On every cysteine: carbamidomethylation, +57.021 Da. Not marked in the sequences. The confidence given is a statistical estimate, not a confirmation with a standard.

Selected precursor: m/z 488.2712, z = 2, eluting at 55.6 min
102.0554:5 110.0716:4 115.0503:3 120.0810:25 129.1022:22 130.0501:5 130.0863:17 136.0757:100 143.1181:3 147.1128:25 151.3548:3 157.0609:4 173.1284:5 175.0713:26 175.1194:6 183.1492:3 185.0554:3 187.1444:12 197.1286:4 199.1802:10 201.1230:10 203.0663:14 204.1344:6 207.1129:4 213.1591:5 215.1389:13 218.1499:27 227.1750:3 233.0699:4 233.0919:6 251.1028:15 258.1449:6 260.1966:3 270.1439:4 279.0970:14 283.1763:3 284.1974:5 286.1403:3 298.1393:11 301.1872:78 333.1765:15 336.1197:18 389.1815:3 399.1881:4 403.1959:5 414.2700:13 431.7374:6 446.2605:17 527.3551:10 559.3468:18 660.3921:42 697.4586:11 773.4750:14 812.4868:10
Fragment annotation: y1 at 147.1128; y2 at 218.1499; y3 at 333.1765; y4 at 446.2605; y5 at 559.3468; y6 at 660.3921; y7 at 773.4750; b2 at 203.0663; y1-H2O at 129.1022; y1-NH3 at 130.0863; y2-NH3 at 201.1230; b2-H2O at 185.0554; b3-H2O at 298.1393; b4-H2O at 399.1881; a2 at 175.0713
Best candidate: DSLTLLDAK (prob. 99%)
Modifications: none; Elemental formula: C42H74N10O16; Backbone bonds with an ion: 7 of 8; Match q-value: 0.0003; Protein: Mdm2-binding protein (Mtbp, Q8BJS8); Protein positions: 590-598; Order not fixed by the main ion series: D1-S2
Probably mixed in: YDGIILPGK (2+, m/z 488.28): y2 at 204.1344; b2 at 279.0970; y3 at 301.1872; b3 at 336.1197; y4 at 414.2700; y5 at 527.3551; y7 at 697.4586; y8 at 812.4868

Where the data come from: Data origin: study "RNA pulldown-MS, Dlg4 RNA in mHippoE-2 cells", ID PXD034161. Sample origin: Mus musculus. Conditions of this sample: strain: mHippoE-2; material: hippocampal cell line lysate; extract: RNA pulldown, streptavidin-agarose, biotin elution. Digested with trypsin. Instrument | Q Exactive HF.